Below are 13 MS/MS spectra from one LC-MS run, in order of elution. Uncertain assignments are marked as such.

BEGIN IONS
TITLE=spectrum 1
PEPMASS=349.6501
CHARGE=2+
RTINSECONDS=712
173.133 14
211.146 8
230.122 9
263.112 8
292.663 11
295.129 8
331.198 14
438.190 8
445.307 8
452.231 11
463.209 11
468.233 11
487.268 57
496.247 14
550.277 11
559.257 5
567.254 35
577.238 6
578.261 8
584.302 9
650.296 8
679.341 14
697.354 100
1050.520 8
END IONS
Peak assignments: no assignments
Best match: no reliable match

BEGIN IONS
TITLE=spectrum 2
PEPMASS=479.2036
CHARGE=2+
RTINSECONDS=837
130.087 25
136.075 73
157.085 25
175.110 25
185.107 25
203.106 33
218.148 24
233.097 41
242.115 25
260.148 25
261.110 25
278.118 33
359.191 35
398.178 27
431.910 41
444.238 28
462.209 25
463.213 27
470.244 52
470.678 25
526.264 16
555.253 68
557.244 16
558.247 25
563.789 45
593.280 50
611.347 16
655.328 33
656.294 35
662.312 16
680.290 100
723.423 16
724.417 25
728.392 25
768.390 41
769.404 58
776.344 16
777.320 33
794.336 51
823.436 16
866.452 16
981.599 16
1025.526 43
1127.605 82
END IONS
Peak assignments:
y6	680.290
Imm-Y	136.075
y7	794.336
b2	278.118
y7-NH3	777.320
y1-NH3	130.087
y2	218.148
Best match: YNSMEDAK
Chance of being right: 50%
Also possible: none in contention

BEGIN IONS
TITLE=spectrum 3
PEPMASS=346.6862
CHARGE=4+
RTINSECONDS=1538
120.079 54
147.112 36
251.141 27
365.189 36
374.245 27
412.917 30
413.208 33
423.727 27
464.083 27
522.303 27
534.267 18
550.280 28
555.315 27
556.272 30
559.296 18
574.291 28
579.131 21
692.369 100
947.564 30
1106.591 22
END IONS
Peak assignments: no assignments
Best match: not identified

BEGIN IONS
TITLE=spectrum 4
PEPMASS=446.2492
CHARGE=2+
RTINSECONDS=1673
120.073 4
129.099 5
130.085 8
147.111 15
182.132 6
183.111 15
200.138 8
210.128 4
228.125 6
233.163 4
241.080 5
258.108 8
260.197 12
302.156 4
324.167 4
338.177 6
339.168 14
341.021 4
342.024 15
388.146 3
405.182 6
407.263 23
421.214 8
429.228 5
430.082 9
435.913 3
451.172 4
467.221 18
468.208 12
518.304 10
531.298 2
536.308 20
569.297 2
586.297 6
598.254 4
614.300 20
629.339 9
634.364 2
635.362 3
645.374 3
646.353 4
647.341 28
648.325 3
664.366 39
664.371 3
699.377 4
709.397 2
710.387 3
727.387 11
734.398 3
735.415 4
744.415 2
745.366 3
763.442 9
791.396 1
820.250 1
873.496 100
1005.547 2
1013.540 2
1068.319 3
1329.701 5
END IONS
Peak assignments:
y5	664.366
y5-NH3	647.341
y3	407.263
b5-H2O	614.300
y4	536.308
b4-H2O	467.221
y1	147.111
b3-NH3	339.168
y2	260.197
b4-NH3	468.208
b6-H2O	727.387
y4-H2O	518.304
y6	763.442
y1-NH3	130.085
int. QE	258.108
a2	200.138
b3-H2O	338.177
y5-H2O	646.353
y5-NH3++	324.167
Best match: QVQEFLK
Chance of being right: 98%
Also possible: none in contention
Precursor mass error: -2.6 ppm | Intensity explained: 49% | Protein match: Protein disulfide-isomerase A4 (Pdia4, P08003) | Location: 288-294 | Residues whose order the peaks leave open: none

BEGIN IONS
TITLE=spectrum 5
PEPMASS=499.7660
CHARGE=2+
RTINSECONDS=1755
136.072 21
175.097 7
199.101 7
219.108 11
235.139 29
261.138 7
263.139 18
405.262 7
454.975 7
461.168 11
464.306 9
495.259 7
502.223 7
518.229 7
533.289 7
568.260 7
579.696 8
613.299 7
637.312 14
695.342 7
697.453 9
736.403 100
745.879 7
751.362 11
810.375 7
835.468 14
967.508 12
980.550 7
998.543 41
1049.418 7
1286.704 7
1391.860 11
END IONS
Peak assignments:
y7	736.403
b2	263.139
y8	835.468
Best match: YVVGQSFAK
Chance of being right: 45%
Also possible: none in contention

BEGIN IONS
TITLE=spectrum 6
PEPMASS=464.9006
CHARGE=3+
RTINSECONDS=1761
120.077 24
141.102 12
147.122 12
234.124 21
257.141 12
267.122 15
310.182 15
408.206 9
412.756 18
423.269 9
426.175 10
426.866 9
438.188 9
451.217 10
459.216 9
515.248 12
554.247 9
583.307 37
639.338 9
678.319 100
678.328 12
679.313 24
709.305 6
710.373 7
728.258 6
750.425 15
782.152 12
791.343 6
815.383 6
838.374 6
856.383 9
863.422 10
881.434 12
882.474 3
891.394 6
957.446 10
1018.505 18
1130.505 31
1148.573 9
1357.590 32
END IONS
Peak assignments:
y8	1018.505
y2	310.182
y7	881.434
y7-H2O	863.422
y3	423.269
y5	639.338
Best match: NIFHQNDTIYK
Chance of being right: 75%
Also possible: none in contention

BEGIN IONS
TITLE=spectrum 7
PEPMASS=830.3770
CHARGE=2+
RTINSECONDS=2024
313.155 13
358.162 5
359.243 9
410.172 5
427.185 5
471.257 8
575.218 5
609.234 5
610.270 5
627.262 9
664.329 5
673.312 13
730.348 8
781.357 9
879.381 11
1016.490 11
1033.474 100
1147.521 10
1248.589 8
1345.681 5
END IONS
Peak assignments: no assignments
Best match: no confident match

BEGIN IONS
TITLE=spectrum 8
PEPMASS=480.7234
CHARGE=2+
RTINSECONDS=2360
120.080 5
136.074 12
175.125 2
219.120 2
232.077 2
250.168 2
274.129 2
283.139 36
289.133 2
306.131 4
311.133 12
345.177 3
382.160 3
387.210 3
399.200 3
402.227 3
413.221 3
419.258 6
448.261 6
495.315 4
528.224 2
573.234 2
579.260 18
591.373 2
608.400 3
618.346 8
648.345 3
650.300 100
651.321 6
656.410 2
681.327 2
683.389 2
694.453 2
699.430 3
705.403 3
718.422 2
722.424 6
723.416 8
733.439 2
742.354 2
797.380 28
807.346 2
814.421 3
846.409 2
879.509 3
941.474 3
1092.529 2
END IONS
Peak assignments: no assignments
Best match: unidentified

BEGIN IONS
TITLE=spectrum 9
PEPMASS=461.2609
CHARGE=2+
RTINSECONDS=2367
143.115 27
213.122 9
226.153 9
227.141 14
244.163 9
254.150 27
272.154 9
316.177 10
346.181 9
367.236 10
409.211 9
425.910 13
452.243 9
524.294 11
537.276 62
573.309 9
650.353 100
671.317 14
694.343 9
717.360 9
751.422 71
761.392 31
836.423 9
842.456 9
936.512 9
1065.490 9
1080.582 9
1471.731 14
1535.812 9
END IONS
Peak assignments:
y5	650.353
y6	751.422
y4	537.276
b3-H2O	254.150
a2	143.115
b4-H2O	367.236
a3	244.163
Best match: VATLRSM[Oxidation]K
Chance of being right: 30%
Also possible: none in contention

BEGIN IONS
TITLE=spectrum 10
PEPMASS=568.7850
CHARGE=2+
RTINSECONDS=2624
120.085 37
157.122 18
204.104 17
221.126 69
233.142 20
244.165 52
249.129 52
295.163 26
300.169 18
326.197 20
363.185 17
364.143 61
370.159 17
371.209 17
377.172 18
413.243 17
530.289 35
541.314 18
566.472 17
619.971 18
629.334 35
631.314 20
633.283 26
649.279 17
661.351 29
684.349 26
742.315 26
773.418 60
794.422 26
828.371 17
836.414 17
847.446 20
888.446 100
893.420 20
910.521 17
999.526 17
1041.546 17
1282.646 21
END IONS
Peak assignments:
y8	888.446
a2	221.126
b3	364.143
y7	773.418
y2	244.165
b6-H2O	629.334
b8	893.420
Best match: TFDAIVMDPK
Chance of being right: 25%
Also possible: none in contention

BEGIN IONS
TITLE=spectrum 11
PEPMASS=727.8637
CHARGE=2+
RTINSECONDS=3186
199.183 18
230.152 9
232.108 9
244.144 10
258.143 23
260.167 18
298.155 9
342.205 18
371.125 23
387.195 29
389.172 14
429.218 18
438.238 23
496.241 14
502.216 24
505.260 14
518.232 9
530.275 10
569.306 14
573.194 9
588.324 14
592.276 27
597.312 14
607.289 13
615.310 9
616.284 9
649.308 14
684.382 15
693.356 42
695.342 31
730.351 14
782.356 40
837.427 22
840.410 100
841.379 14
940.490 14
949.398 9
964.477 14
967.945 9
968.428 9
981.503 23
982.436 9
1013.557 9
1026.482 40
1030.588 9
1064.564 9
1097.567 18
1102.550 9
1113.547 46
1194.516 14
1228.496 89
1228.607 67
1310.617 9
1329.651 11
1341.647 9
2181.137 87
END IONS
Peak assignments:
y7	840.410
y8	1026.482
y3-NH3	387.195
y2-H2O	258.143
a2	199.183
b3	342.205
y4	505.260
b5-H2O	597.312
b5	615.310
y11	1341.647
Best match: LLDSWFTSTQEK
Chance of being right: 85%
Also possible: none in contention
Precursor mass error: +2.7 ppm | Intensity explained: 23% | Protein match: Protein jagunal homolog 1 (Jagn1, Q5XKN4) | Location: 169-180 | Residues whose order the peaks leave open: L2-D3, F6-S8, T9-K12

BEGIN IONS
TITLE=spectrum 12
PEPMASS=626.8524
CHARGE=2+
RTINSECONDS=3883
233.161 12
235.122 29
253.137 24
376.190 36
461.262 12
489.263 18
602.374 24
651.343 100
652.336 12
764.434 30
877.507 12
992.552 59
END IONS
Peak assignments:
b3	376.190
y8	764.434
b4	489.263
b5	652.336
y9	877.507
Best match: EVFLYGVAGIGK
Chance of being right: 65%
Also possible: none in contention

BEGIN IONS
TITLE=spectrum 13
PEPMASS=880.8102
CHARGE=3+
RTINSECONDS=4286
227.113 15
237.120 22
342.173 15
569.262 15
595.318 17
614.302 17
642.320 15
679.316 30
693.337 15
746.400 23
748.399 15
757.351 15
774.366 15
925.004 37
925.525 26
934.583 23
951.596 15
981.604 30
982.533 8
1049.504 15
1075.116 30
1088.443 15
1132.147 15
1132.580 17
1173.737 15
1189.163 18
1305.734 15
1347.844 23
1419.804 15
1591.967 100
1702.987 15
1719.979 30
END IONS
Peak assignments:
y16++	925.004
y15	1719.979
b5	679.316
y8-NH3	934.583
a2	237.120
b6-H2O	774.366
y8	951.596
b8	1049.504
y15-NH3	1702.987
Best match: TYLDWLEQPFPEAVPSLRPLLR
Chance of being right: 60%
Also possible: none in contention

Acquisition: The biological material was derived from Mus musculus. The digestion used trypsin. The mass spectrometer was TripleTOF 5600.